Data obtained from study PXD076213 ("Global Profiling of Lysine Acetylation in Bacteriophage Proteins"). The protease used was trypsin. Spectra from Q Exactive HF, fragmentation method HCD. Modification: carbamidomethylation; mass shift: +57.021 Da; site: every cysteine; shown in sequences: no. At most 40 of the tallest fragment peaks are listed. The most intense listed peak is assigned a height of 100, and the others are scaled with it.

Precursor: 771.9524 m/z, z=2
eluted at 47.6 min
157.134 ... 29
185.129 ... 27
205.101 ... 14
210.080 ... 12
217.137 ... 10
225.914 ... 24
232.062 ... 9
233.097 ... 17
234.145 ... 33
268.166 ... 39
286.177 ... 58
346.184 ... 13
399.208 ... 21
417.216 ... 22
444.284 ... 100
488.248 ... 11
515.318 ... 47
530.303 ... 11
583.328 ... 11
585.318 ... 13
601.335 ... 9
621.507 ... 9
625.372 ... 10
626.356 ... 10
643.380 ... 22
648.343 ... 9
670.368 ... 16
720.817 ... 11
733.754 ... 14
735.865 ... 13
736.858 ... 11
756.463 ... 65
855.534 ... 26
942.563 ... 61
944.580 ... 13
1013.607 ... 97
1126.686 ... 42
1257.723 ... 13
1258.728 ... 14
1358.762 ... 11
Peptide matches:
* ALTMLASVLQAPISK (0.99)
Elemental formula: C69H123N17O20S
Calculated monoisotopic mass: 1541.8851 Da
Precursor error: +3.3 ppm
Intensity explained: 83%
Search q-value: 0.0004
Precursor neutral mass: 1541.890 Da
Annotated peaks: 157.134 a2; 185.129 b2; 205.101 internal TM-CO; 233.097 internal TM; 234.145 y2; 268.166 b3-H2O; 286.177 b3; 399.208 b4-H2O; 417.216 b4; 444.284 y4; 515.318 y5; 530.303 b5; 583.328 b6-H2O; 601.335 b6; 625.372 y6-H2O; 626.356 y6-NH3; 643.380 y6; 670.368 b7-H2O; 756.463 y7; 855.534 y8; 942.563 y9; 1013.607 y10; 1126.686 y11; 1257.723 y12; 1258.728 y12+i; 1358.762 y13